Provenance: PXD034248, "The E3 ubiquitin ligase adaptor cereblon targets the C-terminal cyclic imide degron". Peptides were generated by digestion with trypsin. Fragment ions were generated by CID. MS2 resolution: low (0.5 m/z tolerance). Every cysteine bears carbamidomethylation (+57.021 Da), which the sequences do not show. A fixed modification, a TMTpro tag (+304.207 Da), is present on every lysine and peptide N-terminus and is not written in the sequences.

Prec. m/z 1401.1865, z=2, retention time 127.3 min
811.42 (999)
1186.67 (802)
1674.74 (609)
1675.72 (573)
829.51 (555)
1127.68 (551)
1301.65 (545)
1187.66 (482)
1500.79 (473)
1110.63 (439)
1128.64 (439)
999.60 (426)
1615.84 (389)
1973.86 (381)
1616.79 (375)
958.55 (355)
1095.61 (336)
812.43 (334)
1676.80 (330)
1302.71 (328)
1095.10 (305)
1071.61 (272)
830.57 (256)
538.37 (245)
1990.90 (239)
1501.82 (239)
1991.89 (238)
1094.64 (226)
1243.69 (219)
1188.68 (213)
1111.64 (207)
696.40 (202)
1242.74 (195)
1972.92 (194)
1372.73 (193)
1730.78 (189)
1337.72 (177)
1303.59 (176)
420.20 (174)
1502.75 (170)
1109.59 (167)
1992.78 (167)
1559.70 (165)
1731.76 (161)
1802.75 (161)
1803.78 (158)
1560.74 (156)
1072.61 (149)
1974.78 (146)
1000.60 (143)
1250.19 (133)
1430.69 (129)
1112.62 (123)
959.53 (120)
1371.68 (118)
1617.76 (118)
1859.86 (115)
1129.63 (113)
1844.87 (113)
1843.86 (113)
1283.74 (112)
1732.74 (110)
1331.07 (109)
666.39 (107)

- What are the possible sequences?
  DYLDFLDDEEDQGIYQSK
Conf.: 99%

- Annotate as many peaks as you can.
  538.37 y(2)+; 666.39 y(3)+; 829.51 y(4)+; 999.60 y(6)+; 1127.68 y(7)+; 1242.74 y(8)+; 1371.68 y(9)+; 1500.79 y(10)+; 1615.84 y(11)+; 1730.78 y(12)+; 1843.86 y(13)+; 1990.90 y(14)+; 420.20 b(1)+; 696.40 b(3)+; 811.42 b(4)+; 958.55 b(5)+; 1071.61 b(6)+; 1186.67 b(7)+; 1301.65 b(8)+; 1430.69 b(9)+; 1559.70 b(10)+; 1674.74 b(11)+; 1802.75 b(12)+; 1859.86 b(13)+; 1972.92 b(14)+; 1109.59 y(7)-H2O+; 1283.74 b(8)-H2O+; 812.43 b(4)+ isotope; 830.57 y(4)+ isotope; 959.53 b(5)+ isotope; 1000.60 y(6)+ isotope; 1072.61 b(6)+ isotope; 1128.64 y(7)+ isotope; 1187.66 b(7)+ isotope; 1302.71 b(8)+ isotope; 1501.82 y(10)+ isotope; 1560.74 b(10)+ isotope; 1616.79 y(11)+ isotope; 1675.72 b(11)+ isotope; 1731.76 y(12)+ isotope; 1803.78 b(12)+ isotope; 1844.87 y(13)+ isotope; 1991.89 y(14)+ isotope

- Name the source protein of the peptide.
  DNA replication licensing factor MCM3 (MCM3, P25205), residues 18 to 35.

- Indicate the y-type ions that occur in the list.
  y2, y3, y4, y6, y7, y8, y9, y10, y11, y12, y13 and y14.

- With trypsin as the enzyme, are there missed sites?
  No site was missed.